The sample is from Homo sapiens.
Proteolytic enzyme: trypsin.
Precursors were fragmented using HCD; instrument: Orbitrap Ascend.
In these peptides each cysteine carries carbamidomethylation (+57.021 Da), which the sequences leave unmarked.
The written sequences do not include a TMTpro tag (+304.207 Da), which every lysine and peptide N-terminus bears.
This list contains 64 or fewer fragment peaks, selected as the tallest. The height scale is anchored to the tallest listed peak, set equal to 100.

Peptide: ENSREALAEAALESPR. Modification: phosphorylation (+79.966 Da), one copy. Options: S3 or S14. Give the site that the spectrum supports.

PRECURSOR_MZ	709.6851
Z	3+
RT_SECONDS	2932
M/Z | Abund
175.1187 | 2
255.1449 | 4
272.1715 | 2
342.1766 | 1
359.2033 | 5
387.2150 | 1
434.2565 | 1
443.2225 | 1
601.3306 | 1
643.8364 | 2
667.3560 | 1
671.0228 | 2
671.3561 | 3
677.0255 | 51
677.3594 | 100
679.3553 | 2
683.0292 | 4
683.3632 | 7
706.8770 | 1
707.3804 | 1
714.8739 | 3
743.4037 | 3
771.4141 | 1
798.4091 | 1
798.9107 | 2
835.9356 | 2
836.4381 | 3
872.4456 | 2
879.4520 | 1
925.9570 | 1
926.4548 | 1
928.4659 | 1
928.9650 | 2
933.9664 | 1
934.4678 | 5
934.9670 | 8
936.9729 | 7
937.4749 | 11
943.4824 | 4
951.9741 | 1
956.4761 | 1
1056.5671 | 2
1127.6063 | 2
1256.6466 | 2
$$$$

The site turns out to be S3: ENS[Phospho]REALAEAALESPR. Evidence: y3 at 359.2033, y7 at 743.4037 and y9 at 943.4824. Fits S3. Does not fit S14.

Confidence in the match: 0.99
Assigned peaks:
| m/z | ion |
|---|---|
| 175.1187 | y1 |
| 255.1449 | y2-NH3 |
| 272.1715 | y2 |
| 342.1766 | y3-NH3 |
| 359.2033 | y3 |
| 387.2150 | b4-H3PO4++ |
| 434.2565 | b1 |
| 601.3306 | y5 |
| 643.8364 | b9-H3PO4++ |
| 677.0255 | parent-H3PO4+++ |
| 677.3594 | parent-H3PO4+++ 13C |
| 679.3553 | b10-H3PO4++ |
| 706.8770 | y13++ |
| 707.3804 | y13++ 13C |
| 714.8739 | b11-H3PO4++ |
| 743.4037 | y7 |
| 771.4141 | b12-H3PO4++ |
| 798.4091 | y15-H3PO4++ |
| 798.9107 | y15-H3PO4++ 13C |
| 835.9356 | b13-H3PO4++ |
| 836.4381 | b13-H3PO4++ 13C |
| 872.4456 | y8 |
| 879.4520 | b14-H3PO4++ |
| 926.4548 | y9-NH3 |
| 943.4824 | y9 |
| 1056.5671 | y10 |
| 1127.6063 | y11 |
| 1256.6466 | y12 |